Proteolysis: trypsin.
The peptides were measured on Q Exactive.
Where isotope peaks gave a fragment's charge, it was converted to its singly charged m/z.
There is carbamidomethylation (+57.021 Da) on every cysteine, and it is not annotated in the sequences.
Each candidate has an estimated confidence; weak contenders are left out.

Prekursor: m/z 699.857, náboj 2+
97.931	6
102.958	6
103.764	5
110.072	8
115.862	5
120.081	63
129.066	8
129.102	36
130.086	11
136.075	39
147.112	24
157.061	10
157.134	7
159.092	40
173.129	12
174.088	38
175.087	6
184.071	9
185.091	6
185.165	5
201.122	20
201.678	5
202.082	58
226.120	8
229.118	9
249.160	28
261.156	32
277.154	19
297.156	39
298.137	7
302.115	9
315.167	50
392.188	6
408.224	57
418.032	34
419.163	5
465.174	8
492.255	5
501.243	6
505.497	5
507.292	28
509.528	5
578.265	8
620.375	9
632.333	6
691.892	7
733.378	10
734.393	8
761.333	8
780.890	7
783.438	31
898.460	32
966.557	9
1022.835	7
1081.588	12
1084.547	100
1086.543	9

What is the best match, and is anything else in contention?
NSIWDYLVFNK, probability 99%

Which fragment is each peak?
1084.547 is y8; 120.081 is immonium F; 202.082 is b2; 408.224 is y3; 315.167 is b3; 159.092 is immonium W; 297.156 is b3-H2O; 136.075 is immonium Y; 174.088 is a2; 129.102 is y1-H2O; 898.460 is y7; 261.156 is y2; 783.438 is y6; 507.292 is y4; 249.160 is int(YL-CO); 147.112 is y1; 201.122 is int(SI); 277.154 is int(YL); 173.129 is int(SI-CO); 130.086 is y1-NH3; 302.115 is int(WD); 620.375 is y5; 184.071 is b2-H2O; 465.174 is int(WDY); 298.137 is b3-NH3; 501.243 is b4

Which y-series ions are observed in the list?
y1, y2, y3, y4, y5, y6, y7 and y8.

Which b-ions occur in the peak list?
b2, b3 and b4.

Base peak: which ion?
It is y8 at m/z 1084.547: the last 8 residues (WDYLVFNK), charge 1+.

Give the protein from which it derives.
Long-chain-fatty-acid--CoA ligase (NEMVEDRAFT_v1g239941, A7RQC0), residues 398 to 408.